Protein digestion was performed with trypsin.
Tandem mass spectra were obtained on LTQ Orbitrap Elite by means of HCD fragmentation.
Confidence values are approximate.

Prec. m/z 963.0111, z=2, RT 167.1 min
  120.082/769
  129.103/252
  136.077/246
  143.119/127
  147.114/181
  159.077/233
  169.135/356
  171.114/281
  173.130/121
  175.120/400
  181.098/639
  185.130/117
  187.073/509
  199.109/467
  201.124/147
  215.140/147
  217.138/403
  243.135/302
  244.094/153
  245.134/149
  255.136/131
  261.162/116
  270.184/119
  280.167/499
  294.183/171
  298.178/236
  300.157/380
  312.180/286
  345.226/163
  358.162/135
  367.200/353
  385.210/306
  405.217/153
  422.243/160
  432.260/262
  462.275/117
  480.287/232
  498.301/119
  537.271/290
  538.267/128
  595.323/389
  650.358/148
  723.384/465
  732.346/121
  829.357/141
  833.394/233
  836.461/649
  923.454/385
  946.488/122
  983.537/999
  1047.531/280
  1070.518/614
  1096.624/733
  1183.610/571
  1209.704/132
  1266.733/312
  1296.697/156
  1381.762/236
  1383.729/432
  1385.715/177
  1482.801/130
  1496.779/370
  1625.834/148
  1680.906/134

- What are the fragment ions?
  imm(F) (120.082) | y1-H2O (129.103) | y1 (147.114) | a2 (217.138) | b2 (245.134) | internal-PTV-H2O (280.167) | y2 (294.183) | internal-PTV (298.178) | internal-EID (358.162) | internal-PTVS (385.210) | y3-NH3 (405.217) | y3 (422.243) | y4 (537.271) | y5 (650.358) | y8 (923.454) | y9 (1070.518) | y10 (1183.610) | y11 (1296.697) | y12 (1383.729) | y13 (1482.801) | y15 (1680.906)

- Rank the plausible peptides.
  * IMPTVSILFSGEIDQFK (prob. 99%)
Apparently also in the isolation window: DALEDDGLLFLQYSGLR, charge 2, m/z 962.99; its peaks: y1 (175.120) | b2 (187.073) | b3 (300.157) | y3 (345.226) | y4 (432.260) | y5 (595.323) | y6 (723.384) | y8 (983.537) | y9 (1096.624) | y10 (1209.704) | y11 (1266.733) | y12 (1381.762) | y13 (1496.779) | y14 (1625.834)